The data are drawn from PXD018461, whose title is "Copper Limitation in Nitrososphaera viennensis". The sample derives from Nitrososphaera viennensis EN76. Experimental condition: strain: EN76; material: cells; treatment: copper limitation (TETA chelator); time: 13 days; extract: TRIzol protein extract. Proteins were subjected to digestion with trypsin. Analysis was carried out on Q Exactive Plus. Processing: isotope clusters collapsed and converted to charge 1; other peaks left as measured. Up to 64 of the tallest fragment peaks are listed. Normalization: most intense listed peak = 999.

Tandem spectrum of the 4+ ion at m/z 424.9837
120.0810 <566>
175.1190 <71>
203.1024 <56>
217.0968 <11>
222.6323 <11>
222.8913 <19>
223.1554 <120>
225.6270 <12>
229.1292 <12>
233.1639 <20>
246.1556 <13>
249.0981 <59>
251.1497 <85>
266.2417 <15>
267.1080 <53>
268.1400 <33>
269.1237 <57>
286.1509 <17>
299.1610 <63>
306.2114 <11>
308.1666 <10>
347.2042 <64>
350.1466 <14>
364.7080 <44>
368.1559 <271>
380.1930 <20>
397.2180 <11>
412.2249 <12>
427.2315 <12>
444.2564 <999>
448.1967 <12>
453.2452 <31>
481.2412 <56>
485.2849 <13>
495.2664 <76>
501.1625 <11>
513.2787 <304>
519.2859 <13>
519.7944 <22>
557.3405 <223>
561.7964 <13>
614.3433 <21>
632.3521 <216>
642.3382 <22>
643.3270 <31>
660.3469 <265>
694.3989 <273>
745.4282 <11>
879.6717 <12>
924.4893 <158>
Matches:
  ERLNFLTEHIPTAR, 99%
Share of listed intensity explained: 90%
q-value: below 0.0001
Protein: Putative rhodanese sulfurtransferase (NVIE_025130, A0A060HUL3)
Protein positions: 201-214
Precursor neutral mass: 1695.906 Da
Peak assignments: 175.1190 -> y1, 246.1556 -> y2, 347.2042 -> y3, 444.2564 -> y4, 222.6323 -> y4^2+, 557.3405 -> y5, 694.3989 -> y6, 412.2249 -> y7^2+, 924.4893 -> y8, 519.2859 -> y9^2+, 286.1509 -> b2, 513.2787 -> b4, 660.3469 -> b5, 229.1292 -> y2-17, 427.2315 -> y4-17, 268.1400 -> b2-18, 269.1237 -> b2-17, 495.2664 -> b4-18, 642.3382 -> b5-18, 485.2849 -> a4, 632.3521 -> a5, 223.1554 -> int HI-28, 249.0981 -> int EH-18, 251.1497 -> int HI, 267.1080 -> int EH, 350.1466 -> int TEH-18, 368.1559 -> int TEH, 380.1930 -> int EHI, 481.2412 -> int LTEH, 120.0810 -> immonium F